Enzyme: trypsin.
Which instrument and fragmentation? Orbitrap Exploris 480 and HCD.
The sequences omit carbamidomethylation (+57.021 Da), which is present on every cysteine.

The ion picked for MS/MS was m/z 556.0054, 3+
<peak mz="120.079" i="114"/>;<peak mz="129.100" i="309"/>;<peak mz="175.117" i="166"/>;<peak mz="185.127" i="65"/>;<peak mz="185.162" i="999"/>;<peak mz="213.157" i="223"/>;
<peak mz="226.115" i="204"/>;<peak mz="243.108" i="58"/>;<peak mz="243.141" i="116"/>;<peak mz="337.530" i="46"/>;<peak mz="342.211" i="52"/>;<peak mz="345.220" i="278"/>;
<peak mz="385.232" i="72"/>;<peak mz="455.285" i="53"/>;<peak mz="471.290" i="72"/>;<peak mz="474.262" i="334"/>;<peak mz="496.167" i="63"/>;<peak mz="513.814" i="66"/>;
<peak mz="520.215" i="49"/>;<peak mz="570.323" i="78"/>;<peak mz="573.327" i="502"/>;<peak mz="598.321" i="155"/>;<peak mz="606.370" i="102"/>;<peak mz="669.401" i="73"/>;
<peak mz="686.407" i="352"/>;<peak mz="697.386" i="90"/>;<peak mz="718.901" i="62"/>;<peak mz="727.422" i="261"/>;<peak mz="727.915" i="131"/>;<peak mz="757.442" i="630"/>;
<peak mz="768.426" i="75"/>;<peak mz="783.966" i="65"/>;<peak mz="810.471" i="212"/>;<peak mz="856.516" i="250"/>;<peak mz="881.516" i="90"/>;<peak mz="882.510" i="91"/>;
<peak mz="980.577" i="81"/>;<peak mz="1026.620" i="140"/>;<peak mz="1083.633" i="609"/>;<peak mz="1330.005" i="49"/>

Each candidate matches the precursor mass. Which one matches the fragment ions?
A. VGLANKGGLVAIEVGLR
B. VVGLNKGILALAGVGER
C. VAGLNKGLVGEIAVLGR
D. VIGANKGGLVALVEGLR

Answer: D
b and y ions matched: 15 for A, 2 for B, 9 for C and 17 for D.

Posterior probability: 0.99
Annotation:
y1: 175.117
AL internal: 185.127
a2: 185.162
b2: 213.157
GAN internal: 243.108
NK internal: 243.141
y3: 345.220
y4: 474.262
y10^2: 513.814
y5: 573.327
y12^2: 606.370
a8: 669.401
y6: 686.407
b8: 697.386
y15-17^2: 718.901
y15^2: 727.422
y7: 757.442
y16^2: 783.966
b9: 810.471
y8: 856.516
b11: 980.577
y10: 1026.620
y11: 1083.633